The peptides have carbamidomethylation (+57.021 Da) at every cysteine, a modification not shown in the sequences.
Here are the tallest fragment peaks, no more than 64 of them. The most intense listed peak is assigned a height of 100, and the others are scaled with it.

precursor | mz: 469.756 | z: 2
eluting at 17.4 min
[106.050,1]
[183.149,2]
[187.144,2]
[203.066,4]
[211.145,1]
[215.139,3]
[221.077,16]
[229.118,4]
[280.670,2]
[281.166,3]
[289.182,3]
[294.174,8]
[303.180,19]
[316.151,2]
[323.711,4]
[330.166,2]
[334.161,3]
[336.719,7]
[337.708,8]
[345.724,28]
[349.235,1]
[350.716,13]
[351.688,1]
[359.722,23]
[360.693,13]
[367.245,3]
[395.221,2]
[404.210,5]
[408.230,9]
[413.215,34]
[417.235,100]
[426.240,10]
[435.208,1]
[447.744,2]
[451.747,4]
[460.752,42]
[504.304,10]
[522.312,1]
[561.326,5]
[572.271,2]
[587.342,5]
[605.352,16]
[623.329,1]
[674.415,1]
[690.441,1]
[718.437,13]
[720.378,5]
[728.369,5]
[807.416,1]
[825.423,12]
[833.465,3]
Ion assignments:
106.050 → y1
183.149 → a2
187.144 → TL-CO internal
203.066 → y2-H2O
211.145 → b2
215.139 → TL internal
221.077 → y2
229.118 → LD internal
294.174 → b5-H2O^2+
303.180 → b5^2+
316.151 → y3-H2O
330.166 → TLD internal
334.161 → y3
349.235 → b3-H2O
350.716 → b6-H2O^2+
359.722 → b6^2+
367.245 → b3
404.210 → y7-H2O^2+
408.230 → b7-H2O^2+
413.215 → y7^2+
417.235 → b7^2+
435.208 → y4
460.752 → precursor-H2O^2+
504.304 → b4
572.271 → y5
587.342 → b5-H2O
605.352 → b5
690.441 → a6
718.437 → b6
720.378 → PRHTLD internal
728.369 → y6
807.416 → y7-H2O
825.423 → y7
833.465 → b7
Top candidate: LPRHTLDS 0.99
Modifications: none
Molecular formula: C40H67N13O13
Matched intensity: 80%
Bond coverage: 7 of 7
Order taken from the database: none

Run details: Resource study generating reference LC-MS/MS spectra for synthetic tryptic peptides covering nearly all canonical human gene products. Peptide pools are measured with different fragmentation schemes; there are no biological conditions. The sample: run type: standard. Frag. method: HCD. The sample consists of synthetic peptides.